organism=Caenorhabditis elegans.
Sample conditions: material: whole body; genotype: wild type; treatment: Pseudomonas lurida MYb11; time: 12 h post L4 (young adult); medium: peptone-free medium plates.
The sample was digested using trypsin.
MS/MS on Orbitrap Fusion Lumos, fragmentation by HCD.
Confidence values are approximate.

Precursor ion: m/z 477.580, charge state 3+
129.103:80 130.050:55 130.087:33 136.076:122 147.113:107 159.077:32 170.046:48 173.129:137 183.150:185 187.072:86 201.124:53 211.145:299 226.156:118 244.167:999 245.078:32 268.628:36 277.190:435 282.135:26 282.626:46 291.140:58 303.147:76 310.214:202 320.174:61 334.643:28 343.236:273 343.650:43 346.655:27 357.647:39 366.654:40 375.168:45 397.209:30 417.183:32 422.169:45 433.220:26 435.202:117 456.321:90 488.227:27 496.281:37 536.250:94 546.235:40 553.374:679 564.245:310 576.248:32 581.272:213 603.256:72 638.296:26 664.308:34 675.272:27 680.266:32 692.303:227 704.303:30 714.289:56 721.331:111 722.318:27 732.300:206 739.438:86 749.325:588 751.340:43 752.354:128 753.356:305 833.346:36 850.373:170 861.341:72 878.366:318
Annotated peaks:
147.113  y1
244.167  y2
343.236  y3
456.321  y4
553.374  y5
277.190  y5++
739.438  y7
320.174  b2
435.202  b3
564.245  b4
282.626  b4++
692.303  b5
346.655  b5++
749.325  b6
375.168  b6++
878.366  b7
129.103  y1-H2O
130.087  y1-NH3
226.156  y2-H2O
303.147  b2-NH3
546.235  b4-H2O
675.272  b5-NH3
732.300  b6-NH3
366.654  b6-NH3++
861.341  b7-NH3
536.250  a4
664.308  a5
721.331  a6
850.373  a7
159.077  int GE-CO
183.150  int PI-CO
187.072  int GE
211.145  int PI
245.078  int DE
310.214  int PIV
397.209  int GEPI
136.076  immonium Y
Peptide: YRDEQGEPIVPK
Match confidence: 99%
Modified residues: none | Calculated monoisotopic mass: 1429.7201 Da | Matched intensity: 79% | Cleavages seen: 10 of 11 | Neutral mass: 1429.718 Da | Order taken from the database: Y1-R2